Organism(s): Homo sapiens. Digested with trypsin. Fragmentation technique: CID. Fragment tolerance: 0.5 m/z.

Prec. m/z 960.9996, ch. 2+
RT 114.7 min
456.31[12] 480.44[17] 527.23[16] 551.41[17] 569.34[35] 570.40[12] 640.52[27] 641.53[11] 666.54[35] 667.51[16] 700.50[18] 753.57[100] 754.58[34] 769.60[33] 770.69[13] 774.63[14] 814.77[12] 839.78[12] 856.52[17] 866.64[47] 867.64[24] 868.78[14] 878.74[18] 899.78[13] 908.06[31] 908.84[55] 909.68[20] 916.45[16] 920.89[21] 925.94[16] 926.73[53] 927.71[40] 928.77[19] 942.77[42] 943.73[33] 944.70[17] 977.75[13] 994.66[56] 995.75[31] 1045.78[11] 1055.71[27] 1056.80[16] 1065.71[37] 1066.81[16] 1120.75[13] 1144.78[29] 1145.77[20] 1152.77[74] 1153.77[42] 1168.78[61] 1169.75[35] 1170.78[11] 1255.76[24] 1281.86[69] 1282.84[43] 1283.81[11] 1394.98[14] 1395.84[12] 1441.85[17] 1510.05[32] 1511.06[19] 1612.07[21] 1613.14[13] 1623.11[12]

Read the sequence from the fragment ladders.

The precursor, m/z 960.9996 with charge state 2+, has neutral mass 1919.985 Da.

We read the y series from the C-terminus, starting from water plus a proton (19.018):
y ion 480.44: +461.42 = unidentified residues
y ion 551.41: +70.97 = A
y ion 666.54: +115.13 = D
y ion 753.57: +87.03 = S
y ion 866.64: +113.07 = L/I
y ion 994.66: +128.02 = K/Q
y ion 1065.71: +71.05 = A
y ion 1152.77: +87.06 = S
y ion 1281.86: +129.09 = E
y ion 1394.98: +113.12 = L/I
y ion 1510.05: +115.07 = D
y ion 1623.11: +113.06 = L/I
Remaining mass between the last y ion and MH+: 297.88 = unidentified residues

b series, read from the N-terminus, beginning at a proton (1.007):
b ion 640.52: +639.51 = unidentified residues
b ion 769.60: +129.08 = E
b ion 856.52: +86.92 = S
b ion 1055.71: +199.19 = a gap that could be A + K/Q
b ion 1168.78: +113.07 = L/I
b ion 1255.76: +86.98 = S
b ion 1441.85: +186.09 = a gap that could be W, or A + D, or E + G, or S + V
b ion 1612.07: +170.22 = a gap that could be A + V, or G + L/I
Delta mass, final b ion to full peptide (MH+ minus water): 290.91 = a gap that could be C(+57.02) + M, or K/Q + Y

Result: {297.88}LDLESA(K/Q)LSDA{170.22}{290.91}, incomplete where a mass is shown. Leu and Ile weigh the same, so both are written L.

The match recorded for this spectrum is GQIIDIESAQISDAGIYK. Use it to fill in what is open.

297.88 Da is GQI, whose residues add up to 298.164.
170.22 Da is GI, whose residues add up to 170.106.
290.91 Da is YK, whose residues add up to 291.158.
The peptide's calculated mass is 1919.984 Da.

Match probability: 99%
Fragment ions: 480.44 is y4, 551.41 is y5, 666.54 is y6, 753.57 is y7, 866.64 is y8, 994.66 is y9, 1065.71 is y10, 1152.77 is y11, 1281.86 is y12, 1394.98 is y13, 1510.05 is y14, 1623.11 is y15, 640.52 is b6, 769.60 is b7, 856.52 is b8, 1055.71 is b10, 1168.78 is b11, 1255.76 is b12, 1441.85 is b14, 1612.07 is b16, 667.51 is y6+i, 754.58 is y7+i, 770.69 is b7+i, 867.64 is y8+i, 995.75 is y9+i, 1056.80 is b10+i, 1066.81 is y10+i, 1153.77 is y11+i, 1169.75 is b11+i, 1282.84 is y12+i, 1395.84 is y13+i, 1511.06 is y14+i, 1613.14 is b16+i